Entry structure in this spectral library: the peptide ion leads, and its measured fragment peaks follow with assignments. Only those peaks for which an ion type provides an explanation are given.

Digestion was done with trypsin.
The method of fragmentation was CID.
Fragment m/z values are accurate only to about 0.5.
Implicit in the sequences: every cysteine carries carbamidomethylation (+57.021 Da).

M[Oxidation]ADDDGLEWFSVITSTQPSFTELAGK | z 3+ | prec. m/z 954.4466
388.08	90	y4+
475.13	229	y9++
618.07	130	y6+
734.03	263	b7+
735.03	86	b7+ iso1
740.48	195	y14++
748.33	495	b13++
765.12	77	y7+
789.80	293	y15++ or b14-H2O++
798.77	999	b14++
833.24	488	y16++
844.99	108	b8-H2O+
852.00	170	y8+
862.97	500	b8+
883.83	842	b16-H2O++
906.53	102	y17++
931.23	341	y9-H2O+
932.19	260	y9-H2O+ iso1
949.20	639	y9+
1049.15	377	b9+ or b19++
1064.69	77	y19++
1077.19	467	y10+
1078.29	223	y10+ iso1
1196.08	493	b10+
1197.13	226	b10+ iso1
1265.20	138	y12+ or b11-H2O+
1283.24	84	b11+
1284.19	78	b11+ iso1
1322.21	91	y24++
1329.44	169	b24++
1366.28	147	y13+
1367.23	99	y13+ iso1
1382.14	293	b12+
1383.23	255	b12+ iso1
1495.15	175	b13+
Certainty: very high, 99%

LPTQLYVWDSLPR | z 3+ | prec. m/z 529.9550
272.01	270	y2+
387.40	410	y6++
408.23	90	b7++
472.14	338	y4+
501.15	999	b8++
518.21	207	y8++
524.01	424	p-H2O+++
553.07	326	b5+
558.70	200	b9++
587.07	381	y5+
588.12	155	y5+ iso1
658.95	363	b11++
716.18	240	b6+
773.23	118	y6+
815.20	480	b7+
Certainty: high, 95%